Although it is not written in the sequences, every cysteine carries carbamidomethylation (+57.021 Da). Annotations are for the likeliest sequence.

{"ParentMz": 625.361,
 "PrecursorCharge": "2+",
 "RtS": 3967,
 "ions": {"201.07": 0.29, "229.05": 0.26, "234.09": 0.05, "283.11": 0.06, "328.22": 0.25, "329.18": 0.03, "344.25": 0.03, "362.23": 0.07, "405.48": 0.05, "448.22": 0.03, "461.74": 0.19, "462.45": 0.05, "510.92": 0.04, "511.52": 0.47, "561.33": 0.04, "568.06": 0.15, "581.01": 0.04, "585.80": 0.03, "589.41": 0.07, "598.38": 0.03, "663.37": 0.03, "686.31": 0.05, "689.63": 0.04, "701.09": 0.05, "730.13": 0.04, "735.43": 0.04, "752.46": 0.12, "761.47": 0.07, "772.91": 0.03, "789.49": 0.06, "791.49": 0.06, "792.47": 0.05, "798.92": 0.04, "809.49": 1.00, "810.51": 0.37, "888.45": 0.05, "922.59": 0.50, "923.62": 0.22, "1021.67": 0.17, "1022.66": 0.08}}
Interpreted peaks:
ion	m/z
y2	234.09
y3	362.23
y6	752.46
y7	809.49
y7++	405.48
y8	922.59
y8++	461.74
y9	1021.67
y9++	511.52
y10++	568.06
b2	229.05
b3	328.22
b7	789.49
b8	888.45
y3-H2O	344.25
y6-NH3	735.43
y7-H2O	791.49
a2	201.07
a6	598.38
a7	761.47
y7 13C	810.51
y8 13C	923.62
y9 13C	1022.66
Interpretation: DIVLGQYVKSK (confidence 99%)
PTMs: none
Chemical formula: C57H96N14O17
Calculated mass: 1248.7078 Da
Explained intensity: 87%
Bonds covered: 8 of 10
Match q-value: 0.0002
Species: Schizosaccharomyces pombe
Precursor neutral mass: 1248.707 Da
Stretches of unproven order: Q6-Y7, S10-K11

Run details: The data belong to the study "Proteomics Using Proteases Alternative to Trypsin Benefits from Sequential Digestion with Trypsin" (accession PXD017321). Organism(s): Schizosaccharomyces pombe OY26. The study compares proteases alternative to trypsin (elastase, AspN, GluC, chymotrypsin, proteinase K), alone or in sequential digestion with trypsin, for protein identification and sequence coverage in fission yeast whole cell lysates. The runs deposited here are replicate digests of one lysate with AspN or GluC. Conditions of this sample: strain: oy26; material: whole cell lysate; extract: in-gel digest with AspN. Peptides were produced with Asp-N as the protease. Instrument: LTQ Orbitrap Elite; fragmentation: CID. Fragment tolerance: 0.5 m/z.